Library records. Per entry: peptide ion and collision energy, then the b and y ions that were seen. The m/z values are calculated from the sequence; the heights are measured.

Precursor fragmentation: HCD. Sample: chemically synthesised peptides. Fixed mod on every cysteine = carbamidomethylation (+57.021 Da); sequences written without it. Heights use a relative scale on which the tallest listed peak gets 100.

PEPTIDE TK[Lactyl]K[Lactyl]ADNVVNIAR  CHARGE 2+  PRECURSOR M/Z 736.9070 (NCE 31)
mz:175.119 int:27 [y1]
mz:246.156 int:26 [y2]
mz:302.171 int:70 [b2]
mz:359.240 int:9 [y3]
mz:473.283 int:26 [y4]
mz:502.287 int:43 [b3]
mz:572.352 int:31 [y5]
mz:573.324 int:13 [b4]
mz:586.325 int:6 [y10²⁺]
mz:671.420 int:11 [y6]
mz:686.383 int:19 [y11²⁺]
mz:688.351 int:2 [b5]
mz:785.463 int:22 [y7]
mz:900.490 int:43 [y8]
mz:971.527 int:92 [y9]
mz:1000.531 int:1 [b8]
mz:1171.643 int:100 [y10]
mz:1227.658 int:1 [b10]
mz:1371.759 int:3 [y11]

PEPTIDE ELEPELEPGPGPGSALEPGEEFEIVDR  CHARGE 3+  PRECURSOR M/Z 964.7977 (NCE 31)
mz:175.119 int:77 [y1]
mz:195.111 int:15 [y3²⁺]
mz:243.134 int:43 [b2]
mz:290.146 int:3 [y2]
mz:372.177 int:43 [b3]
mz:389.214 int:32 [y3]
mz:469.229 int:6 [b4]
mz:502.298 int:23 [y4]
mz:547.262 int:22 [y9²⁺]
mz:595.788 int:45 [y10²⁺]
mz:598.272 int:27 [b5]
mz:631.341 int:6 [y5]
mz:711.356 int:50 [b6]
mz:778.409 int:20 [y6]
mz:840.399 int:48 [b7]
mz:872.923 int:6 [y16²⁺]
mz:901.434 int:3 [y17²⁺]
mz:907.452 int:23 [y7]
mz:994.473 int:15 [b9]
mz:1026.997 int:52 [y20²⁺]
mz:1036.495 int:8 [y8]
mz:1091.519 int:23 [y21²⁺]
mz:1091.526 int:23 [b10]
mz:1093.516 int:2 [y9]
mz:1190.569 int:100 [y10]
mz:1319.611 int:13 [y11]
mz:1432.695 int:10 [y12]
mz:1503.733 int:21 [y13]
mz:1702.817 int:10 [b17]

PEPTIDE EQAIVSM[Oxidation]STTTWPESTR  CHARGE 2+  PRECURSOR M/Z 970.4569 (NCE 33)
mz:175.119 int:31 [y1]
mz:258.108 int:100 [b2]
mz:329.146 int:19 [b3]
mz:442.230 int:39 [b4]
mz:541.298 int:9 [b5]
mz:841.906 int:8 [y15²⁺]
mz:977.469 int:9 [y8]
mz:1351.620 int:9 [b12]
mz:1399.616 int:95 [y12]
mz:1498.684 int:46 [y13]

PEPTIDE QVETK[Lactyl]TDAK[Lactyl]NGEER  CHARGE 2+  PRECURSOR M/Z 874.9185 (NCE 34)
mz:175.119 int:23 [y1]
mz:228.134 int:1 [b2]
mz:458.225 int:2 [b4]
mz:658.341 int:2 [b5]
mz:759.388 int:1 [b6]
mz:875.422 int:100 [y7]

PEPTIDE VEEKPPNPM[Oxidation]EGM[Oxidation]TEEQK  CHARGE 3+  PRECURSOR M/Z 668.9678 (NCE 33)
mz:147.113 int:100 [y1]
mz:229.118 int:29 [b2]
mz:275.171 int:70 [y2]
mz:358.161 int:13 [b3]
mz:404.214 int:38 [y3]
mz:533.257 int:53 [y4]
mz:634.304 int:11 [y5]
mz:736.823 int:44 [b13²⁺]
mz:801.345 int:17 [b14²⁺]
mz:865.866 int:27 [b15²⁺]
mz:953.414 int:57 [y16²⁺]

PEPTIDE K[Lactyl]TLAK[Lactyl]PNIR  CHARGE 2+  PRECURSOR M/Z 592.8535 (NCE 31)
mz:175.119 int:100 [y1]
mz:288.203 int:9 [y2]
mz:302.171 int:19 [b2]
mz:350.211 int:4 [y5²⁺]
mz:402.246 int:4 [y3]
mz:415.255 int:18 [b3]
mz:442.272 int:6 [y7²⁺]
mz:449.256 int:2 [b7²⁺]
mz:486.292 int:7 [b4]
mz:499.299 int:73 [y4]
mz:686.408 int:3 [b5]
mz:699.415 int:17 [y5]
mz:770.452 int:42 [y6]
mz:883.536 int:61 [y7]
mz:984.584 int:30 [y8]
mz:1010.588 int:3 [b8]